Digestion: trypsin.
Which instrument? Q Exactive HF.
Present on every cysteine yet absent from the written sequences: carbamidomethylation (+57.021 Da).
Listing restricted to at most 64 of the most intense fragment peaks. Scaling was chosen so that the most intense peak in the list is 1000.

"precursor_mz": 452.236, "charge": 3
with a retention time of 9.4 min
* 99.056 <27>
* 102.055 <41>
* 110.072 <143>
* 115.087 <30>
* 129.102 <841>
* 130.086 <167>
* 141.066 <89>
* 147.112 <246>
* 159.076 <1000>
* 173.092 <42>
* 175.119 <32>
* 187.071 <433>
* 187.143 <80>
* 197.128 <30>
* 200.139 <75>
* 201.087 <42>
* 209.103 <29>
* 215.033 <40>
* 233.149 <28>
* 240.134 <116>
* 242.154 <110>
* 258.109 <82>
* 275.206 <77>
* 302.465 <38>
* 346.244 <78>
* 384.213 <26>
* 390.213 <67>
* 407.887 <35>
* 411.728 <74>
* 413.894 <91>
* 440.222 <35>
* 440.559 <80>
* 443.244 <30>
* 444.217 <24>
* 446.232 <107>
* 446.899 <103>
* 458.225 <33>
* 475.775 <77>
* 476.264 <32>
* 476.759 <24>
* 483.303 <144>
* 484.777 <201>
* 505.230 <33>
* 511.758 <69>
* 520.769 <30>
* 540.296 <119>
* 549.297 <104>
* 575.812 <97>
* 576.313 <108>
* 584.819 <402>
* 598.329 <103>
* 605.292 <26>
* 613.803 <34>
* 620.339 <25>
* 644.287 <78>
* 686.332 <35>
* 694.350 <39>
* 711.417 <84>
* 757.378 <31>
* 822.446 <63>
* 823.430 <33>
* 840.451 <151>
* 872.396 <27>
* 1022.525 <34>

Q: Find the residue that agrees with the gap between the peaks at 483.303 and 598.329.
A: They sit 115.026 apart, and that matches aspartate (D) (residue mass 115.027).

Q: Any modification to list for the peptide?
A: Nope.

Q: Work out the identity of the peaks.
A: 147.112 = y1 +K, 275.206 = y2 +K, 346.244 = y3 +A, 483.303 = y4 +H, 242.154 = y4^2, 598.329 = y5 +D, 711.417 = y6 +I, 840.451 = y7 +E, 484.777 = y8^2 +K, 549.297 = y9^2 +E, 584.819 = y10^2 +A, 390.213 = y10^3, 620.339 = y11^2 +A, 413.894 = y11^3, 187.071 = b2 +DA, 258.109 = b3 +A, 644.287 = b6 +EKE, 757.378 = b7 +I, 872.396 = b8 +D, 505.230 = b9^2 +H, 129.102 = y1-H2O, 130.086 = y1-NH3, 822.446 = y7-H2O, 823.430 = y7-NH3, 411.728 = y7-H2O^2, 475.775 = y8-H2O^2, 476.264 = y8-NH3^2, 540.296 = y9-H2O^2, 575.812 = y10-H2O^2, 576.313 = y10-NH3^2, 159.076 = a2, 446.232 = prec-H2O^3, 173.092 = int. AE-CO, 200.139 = int. AK, 201.087 = int. AE, 209.103 = int. HA, 458.225 = int. AEKE, 102.055 = imm. E, 110.072 = imm. H

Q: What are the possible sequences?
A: DAAEKEIDHAKK (prob. 99%)